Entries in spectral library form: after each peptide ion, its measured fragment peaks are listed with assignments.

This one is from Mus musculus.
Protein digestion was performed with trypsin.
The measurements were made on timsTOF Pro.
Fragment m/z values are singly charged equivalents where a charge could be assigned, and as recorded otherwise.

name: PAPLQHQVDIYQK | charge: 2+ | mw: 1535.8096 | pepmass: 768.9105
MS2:
[257.1625:1] (y2-H2O)
[258.1429:1] (y2-NH3)
[339.2003:1] (internal-PLQ)
[438.2329:5] (y3)
[476.2620:1] (internal-PLQH)
[507.2893:2] (b5)
[534.2798:1]
[551.3152:5] (y4)
[583.8179:2]
[604.3168:2] (internal-PLQHQ)
[644.3506:2] (b6)
[665.3442:4]
[679.3657:2]
[703.3872:1] (internal-PLQHQV)
[765.4109:3] (y6)
[772.4072:4] (b7)
[818.4177:2]
[871.4760:3] (b8)
[884.4240:1]
[893.4692:3] (y7)
[931.4965:2]
[986.5026:6] (b9)
[1029.5223:2]
[1030.5297:4] (y8)
[1099.5909:4] (b10)
[1141.5630:2] (y9-NH3)
[1158.5887:2] (y9)
[1180.6262:1]
[1258.6531:2]
[1262.6479:2] (b11)
[1279.7000:4]
[1280.5656:2]
[1351.7062:3] (y11-NH3)
[1362.7120:1] (a12)
[1368.7247:44] (y11)
[1390.7126:2] (b12)
[1409.7087:1]
[1414.7794:1]
[1439.7626:14] (y12)
[1469.7928:1]
[1519.7834:4]
[1535.7336:60]
[1536.8109:100] (parent)
[1541.8412:11]
$$$$
Conf.: 0.99